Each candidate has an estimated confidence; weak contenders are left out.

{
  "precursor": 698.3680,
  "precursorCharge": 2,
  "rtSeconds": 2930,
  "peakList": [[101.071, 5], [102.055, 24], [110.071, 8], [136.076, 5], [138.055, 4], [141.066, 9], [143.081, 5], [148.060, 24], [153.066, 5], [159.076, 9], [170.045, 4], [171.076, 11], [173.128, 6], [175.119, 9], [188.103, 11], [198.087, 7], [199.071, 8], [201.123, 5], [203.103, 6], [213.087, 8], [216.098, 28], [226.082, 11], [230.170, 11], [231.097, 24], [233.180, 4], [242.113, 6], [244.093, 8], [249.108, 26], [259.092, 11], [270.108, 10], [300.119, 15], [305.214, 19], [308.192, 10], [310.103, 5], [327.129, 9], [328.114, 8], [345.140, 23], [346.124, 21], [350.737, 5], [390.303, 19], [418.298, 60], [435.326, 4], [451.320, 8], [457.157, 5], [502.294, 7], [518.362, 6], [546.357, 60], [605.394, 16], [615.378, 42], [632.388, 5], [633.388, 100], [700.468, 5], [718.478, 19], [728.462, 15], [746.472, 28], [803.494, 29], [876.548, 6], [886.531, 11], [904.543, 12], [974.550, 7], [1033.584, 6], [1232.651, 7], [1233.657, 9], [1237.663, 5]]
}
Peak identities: b3 = 633.388, b1 = 418.298, b2 = 546.357, b3-H2O = 615.378, b5 = 803.494, internal QS = 216.098, b4 = 746.472, y2 = 249.108, y2-H2O = 231.097, immonium E = 102.055, y1 = 148.060, y3-H2O = 345.140, y3-NH3 = 346.124, a1 = 390.303, a4 = 718.478, tag ion = 305.214, a3 = 605.394, b4-H2O = 728.462, b6 = 904.543, b6-H2O = 886.531, internal QS-CO = 188.103, internal EN-H2O = 226.082, internal GT-H2O = 141.066, internal GT = 159.076, internal EN = 244.093, internal QS-H2O = 198.087, b7 = 1033.584, a6 = 876.548, a2 = 518.362, internal SI-CO = 173.128, internal SI = 201.123, immonium Q = 101.071
Best hit: [TMTpro]-LQSIGTENTE
Match confidence: 99%
Chemical formula: C52[13C]7H99N13[15N]2O23; Theoretical neutral mass: 1394.7214 Da; Explained intensity: 75%; Backbone bonds with an ion: 9 of 9; From protein: Fructose-bisphosphate aldolase A (ALDOA, P04075); Position in protein: 44-53; Observed mass: 1394.721 Da

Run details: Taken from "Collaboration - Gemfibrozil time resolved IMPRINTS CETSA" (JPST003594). Source species: Homo sapiens. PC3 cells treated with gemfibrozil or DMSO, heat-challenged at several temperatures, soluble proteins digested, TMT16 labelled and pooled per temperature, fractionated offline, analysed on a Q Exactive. Sample conditions: strain: PC3; fraction: 5. Peptides were generated by digestion with trypsin. Note that the data were acquired on Q Exactive with HCD fragmentation.